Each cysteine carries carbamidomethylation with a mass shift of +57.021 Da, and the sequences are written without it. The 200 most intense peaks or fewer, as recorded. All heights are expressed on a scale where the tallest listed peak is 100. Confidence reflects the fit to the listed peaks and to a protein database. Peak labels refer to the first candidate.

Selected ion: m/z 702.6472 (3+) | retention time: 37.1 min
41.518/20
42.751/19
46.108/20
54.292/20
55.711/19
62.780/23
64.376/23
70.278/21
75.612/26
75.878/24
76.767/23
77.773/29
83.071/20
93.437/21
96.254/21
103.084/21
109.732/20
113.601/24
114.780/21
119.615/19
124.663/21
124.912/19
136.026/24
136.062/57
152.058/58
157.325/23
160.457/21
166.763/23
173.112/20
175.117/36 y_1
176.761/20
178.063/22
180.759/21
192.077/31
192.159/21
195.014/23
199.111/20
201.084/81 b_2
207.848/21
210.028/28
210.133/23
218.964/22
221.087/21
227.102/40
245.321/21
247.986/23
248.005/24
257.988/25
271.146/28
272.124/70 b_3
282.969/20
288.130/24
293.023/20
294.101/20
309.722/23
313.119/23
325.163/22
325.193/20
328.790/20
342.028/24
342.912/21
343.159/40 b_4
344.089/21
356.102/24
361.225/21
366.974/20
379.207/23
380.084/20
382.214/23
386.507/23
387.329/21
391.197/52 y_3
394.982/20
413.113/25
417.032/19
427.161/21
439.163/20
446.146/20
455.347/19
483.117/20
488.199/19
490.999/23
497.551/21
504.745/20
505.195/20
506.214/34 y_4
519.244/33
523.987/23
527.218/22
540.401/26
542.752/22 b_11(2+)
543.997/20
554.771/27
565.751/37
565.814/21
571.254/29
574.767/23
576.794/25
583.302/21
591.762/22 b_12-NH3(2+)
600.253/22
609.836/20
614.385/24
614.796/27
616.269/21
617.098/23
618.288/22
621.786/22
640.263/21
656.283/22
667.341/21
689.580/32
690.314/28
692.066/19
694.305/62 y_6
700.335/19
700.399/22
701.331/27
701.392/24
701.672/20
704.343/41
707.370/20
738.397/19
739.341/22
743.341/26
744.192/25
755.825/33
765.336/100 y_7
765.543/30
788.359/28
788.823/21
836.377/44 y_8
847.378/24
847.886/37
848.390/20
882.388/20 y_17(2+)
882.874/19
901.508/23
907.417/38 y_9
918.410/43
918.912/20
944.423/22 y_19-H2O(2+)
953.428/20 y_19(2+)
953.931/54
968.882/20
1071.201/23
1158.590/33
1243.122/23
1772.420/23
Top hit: AEAAANAERAEDAAASTDSER (confidence 99%)
Modifications: none
Theoretical neutral mass: 2104.9257 Da
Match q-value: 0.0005
Protein: Uncharacterized protein (CHLRE_01g005813v5, A0A2K3E526)
Protein's organism: Chlamydomonas reinhardtii
Measured neutral mass: 2104.920 Da

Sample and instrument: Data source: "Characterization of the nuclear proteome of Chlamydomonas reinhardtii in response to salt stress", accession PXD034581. Sample organism: Chlamydomonas reinhardtii. Conditions of this sample: strain: CC-503 cw92 mt+; material: cells; extract: nuclear proteins; medium: TAP medium; time: 24 h. Digestion was done with trypsin. The spectra were recorded on maXis.